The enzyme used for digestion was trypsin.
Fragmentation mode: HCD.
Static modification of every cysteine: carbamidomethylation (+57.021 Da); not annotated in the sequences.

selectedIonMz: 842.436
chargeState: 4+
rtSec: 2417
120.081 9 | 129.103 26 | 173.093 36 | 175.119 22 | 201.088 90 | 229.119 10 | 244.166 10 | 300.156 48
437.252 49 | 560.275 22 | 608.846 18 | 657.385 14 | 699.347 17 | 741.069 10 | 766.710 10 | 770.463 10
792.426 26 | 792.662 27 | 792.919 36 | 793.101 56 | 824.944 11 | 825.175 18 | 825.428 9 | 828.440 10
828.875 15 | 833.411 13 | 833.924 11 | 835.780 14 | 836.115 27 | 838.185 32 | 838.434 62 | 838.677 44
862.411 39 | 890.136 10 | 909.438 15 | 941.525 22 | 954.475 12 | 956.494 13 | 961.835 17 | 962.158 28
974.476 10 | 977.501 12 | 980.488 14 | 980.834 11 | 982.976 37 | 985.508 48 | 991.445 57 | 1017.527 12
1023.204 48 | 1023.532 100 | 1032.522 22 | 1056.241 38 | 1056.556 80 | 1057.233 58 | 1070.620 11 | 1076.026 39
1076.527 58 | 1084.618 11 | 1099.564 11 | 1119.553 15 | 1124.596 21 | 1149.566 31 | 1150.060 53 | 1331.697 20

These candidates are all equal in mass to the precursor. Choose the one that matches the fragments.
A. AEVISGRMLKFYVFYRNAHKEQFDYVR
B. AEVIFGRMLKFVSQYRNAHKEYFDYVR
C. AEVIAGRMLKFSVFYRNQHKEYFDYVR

Answer C: AEVIAGRMLKFSVFYRNQHKEYFDYVR. Matched b and y ions: 10 for A, 15 for B and 23 for C.

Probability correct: 99%
Identified fragments: 120.081: imm F, 173.093: a2, 175.119: y1, 201.088: b2, 229.119: int(EV), 300.156: b3, 437.252: y3, 560.275: y8++, 608.846: b11++, 699.347: y5, 766.710: y17+++, 828.440: b8, 835.780: b21+++, 836.115: b21+++ isotope, 838.185: precursor-NH3++++, 838.434: precursor-NH3++++ isotope, 838.677: precursor-NH3++++ 2nd isotope, 862.411: y6, 890.136: b22+++, 909.438: y13++, 941.525: b9, 977.501: b24+++, 982.976: y14++, 985.508: y23+++, 991.445: y7, 1023.204: y24+++, 1023.532: y24+++ isotope, 1076.026: y16++, 1076.527: y16++ isotope, 1119.553: y8, 1124.596: b19++, 1149.566: y17++, 1150.060: y17++ isotope